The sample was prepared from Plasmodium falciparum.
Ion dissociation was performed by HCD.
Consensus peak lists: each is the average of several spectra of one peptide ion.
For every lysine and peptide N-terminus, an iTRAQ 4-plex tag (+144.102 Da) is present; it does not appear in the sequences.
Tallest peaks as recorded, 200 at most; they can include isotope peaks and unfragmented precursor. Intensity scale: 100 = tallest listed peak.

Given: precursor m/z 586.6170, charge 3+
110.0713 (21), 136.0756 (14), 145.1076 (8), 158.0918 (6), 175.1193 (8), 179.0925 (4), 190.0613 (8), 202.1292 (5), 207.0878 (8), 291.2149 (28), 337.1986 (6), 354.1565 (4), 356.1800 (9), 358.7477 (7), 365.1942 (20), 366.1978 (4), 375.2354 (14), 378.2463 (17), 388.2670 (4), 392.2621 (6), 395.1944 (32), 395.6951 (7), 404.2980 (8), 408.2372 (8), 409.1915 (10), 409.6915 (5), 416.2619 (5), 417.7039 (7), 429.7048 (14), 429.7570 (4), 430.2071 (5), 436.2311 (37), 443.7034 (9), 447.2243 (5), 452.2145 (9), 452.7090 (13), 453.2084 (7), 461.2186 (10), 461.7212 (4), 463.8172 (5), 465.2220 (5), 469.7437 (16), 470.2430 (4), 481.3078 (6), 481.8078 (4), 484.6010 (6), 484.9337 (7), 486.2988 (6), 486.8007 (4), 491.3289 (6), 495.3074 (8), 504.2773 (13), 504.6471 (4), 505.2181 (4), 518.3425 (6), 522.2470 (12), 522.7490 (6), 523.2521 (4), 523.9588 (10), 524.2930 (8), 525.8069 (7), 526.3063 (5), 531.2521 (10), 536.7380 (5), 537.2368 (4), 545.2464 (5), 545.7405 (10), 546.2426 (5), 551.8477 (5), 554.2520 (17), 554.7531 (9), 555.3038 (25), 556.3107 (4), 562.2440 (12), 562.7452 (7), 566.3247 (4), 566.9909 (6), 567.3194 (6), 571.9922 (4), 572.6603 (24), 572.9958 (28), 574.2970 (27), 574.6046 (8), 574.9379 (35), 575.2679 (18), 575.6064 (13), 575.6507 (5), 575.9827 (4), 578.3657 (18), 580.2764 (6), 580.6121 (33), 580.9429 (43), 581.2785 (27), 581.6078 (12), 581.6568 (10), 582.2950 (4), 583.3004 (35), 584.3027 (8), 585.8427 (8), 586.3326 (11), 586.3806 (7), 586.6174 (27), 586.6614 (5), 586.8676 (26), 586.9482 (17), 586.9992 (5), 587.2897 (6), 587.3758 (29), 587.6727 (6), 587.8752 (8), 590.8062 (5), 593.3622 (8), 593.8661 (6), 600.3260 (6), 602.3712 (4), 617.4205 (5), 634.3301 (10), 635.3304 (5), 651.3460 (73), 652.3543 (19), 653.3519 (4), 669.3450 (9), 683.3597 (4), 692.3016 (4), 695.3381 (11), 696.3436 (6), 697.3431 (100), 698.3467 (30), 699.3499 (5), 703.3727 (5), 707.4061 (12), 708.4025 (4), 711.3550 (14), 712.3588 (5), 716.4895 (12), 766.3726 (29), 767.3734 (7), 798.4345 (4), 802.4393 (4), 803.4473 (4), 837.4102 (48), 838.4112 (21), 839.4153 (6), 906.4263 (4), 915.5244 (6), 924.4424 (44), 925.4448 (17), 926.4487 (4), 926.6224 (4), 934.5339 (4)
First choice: GYAFNHSADFETVR
How sure: 0.99
Mods: only the fixed ones; Molecular formula: C76[13C]3H112N21[15N]O24; Calculated mass: 1756.8291 Da; Share of listed intensity explained: 55%; Backbone bonds with an ion: 12 of 13; Order not shown by the fragments: T12-V13
Peak assignments:
ion	m/z
y1	175.1193
y3	375.2354
y4	504.2773
y5	651.3460
y6	766.3726
y7	837.4102
y8	924.4424
y9++	531.2521
y12+++	465.2220
b1	202.1292
b2	365.1942
b3	436.2311
b4	583.3004
b5	697.3431
b6++	417.7039
b7++	461.2186
b9++	554.2520
b11++	692.3016
y1-NH3	158.0918
y8-H2O	906.4263
y9-H2O++	522.2470
b6-NH3++	409.1915
b7-H2O++	452.2145
b7-NH3++	452.7090
b9-H2O++	545.2464
b9-NH3++	545.7405
a2	337.1986
a3	408.2372
a4	555.3038
a5	669.3450
parent-H2O+++	580.6121
parent-NH3+++	580.9429
parent+++	586.6174
imm H	110.0713
imm Y	136.0756
tag ion	145.1076
b2 M+1	366.1978
b6-NH3++ M+1	409.6915
b7-NH3++ M+1	453.2084
b7++ M+1	461.7212
y9-H2O++ M+1	522.7490
y9-H2O++ M+2	523.2521
b9-NH3++ M+1	546.2426
b9++ M+1	554.7531
a4 M+1	556.3107
parent-NH3+++ M+1	581.2785
parent-NH3+++ M+2	581.6078
b4 M+1	584.3027
parent+++ M+1	586.9482
parent+++ M+2	587.2897
y5 M+1	652.3543
y5 M+2	653.3519
b5 M+1	698.3467
b5 M+2	699.3499
y6 M+1	767.3734
y7 M+1	838.4112
y7 M+2	839.4153
y8 M+1	925.4448
y8 M+2	926.4487